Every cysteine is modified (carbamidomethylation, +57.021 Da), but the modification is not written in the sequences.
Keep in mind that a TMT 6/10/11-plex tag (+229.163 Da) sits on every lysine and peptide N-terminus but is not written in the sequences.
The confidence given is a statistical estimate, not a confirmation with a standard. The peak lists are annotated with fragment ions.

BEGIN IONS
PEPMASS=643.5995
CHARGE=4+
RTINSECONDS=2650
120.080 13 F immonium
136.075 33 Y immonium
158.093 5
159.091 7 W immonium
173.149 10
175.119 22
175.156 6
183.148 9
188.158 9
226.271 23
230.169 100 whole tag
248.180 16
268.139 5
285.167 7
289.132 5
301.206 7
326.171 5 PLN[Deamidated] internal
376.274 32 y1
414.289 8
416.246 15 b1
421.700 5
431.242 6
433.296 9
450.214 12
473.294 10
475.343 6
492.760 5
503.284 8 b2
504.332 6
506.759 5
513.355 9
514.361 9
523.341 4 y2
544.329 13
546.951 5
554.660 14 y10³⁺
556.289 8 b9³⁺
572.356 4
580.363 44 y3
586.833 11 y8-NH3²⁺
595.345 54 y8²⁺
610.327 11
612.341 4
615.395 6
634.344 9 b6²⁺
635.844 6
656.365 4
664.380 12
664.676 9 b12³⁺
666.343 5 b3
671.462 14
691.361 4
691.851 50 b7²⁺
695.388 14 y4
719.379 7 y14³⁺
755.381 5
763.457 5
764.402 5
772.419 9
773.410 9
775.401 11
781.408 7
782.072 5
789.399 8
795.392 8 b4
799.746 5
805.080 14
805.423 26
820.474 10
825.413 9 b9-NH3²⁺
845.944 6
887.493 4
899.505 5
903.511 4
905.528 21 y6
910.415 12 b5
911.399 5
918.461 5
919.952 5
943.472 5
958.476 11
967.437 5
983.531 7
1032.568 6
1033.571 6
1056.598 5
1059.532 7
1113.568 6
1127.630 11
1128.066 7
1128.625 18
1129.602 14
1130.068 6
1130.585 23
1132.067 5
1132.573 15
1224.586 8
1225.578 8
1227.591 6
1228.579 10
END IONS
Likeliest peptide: WSYEDKDQRPLN[Deamidated]GFK 99%
Modified residues: deamidation on N12 | Formula: C109[13C]12H182N25[15N]3O33 | Calculated mass: 2570.3738 Da | Mass error: -1.9 ppm | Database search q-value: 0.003 | Taxon: Homo sapiens | Measured neutral mass: 2570.369 Da

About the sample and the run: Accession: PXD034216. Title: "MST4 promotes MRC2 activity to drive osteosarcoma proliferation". Material from Homo sapiens was analysed. Conditions of this sample: strain: SaOS-2; material: osteosarcoma cells; tmt mix: MST4 overexpression and empty vector control, three replicates each. Digest: trypsin. The instrument in this experiment was Orbitrap Fusion; ions were fragmented by HCD.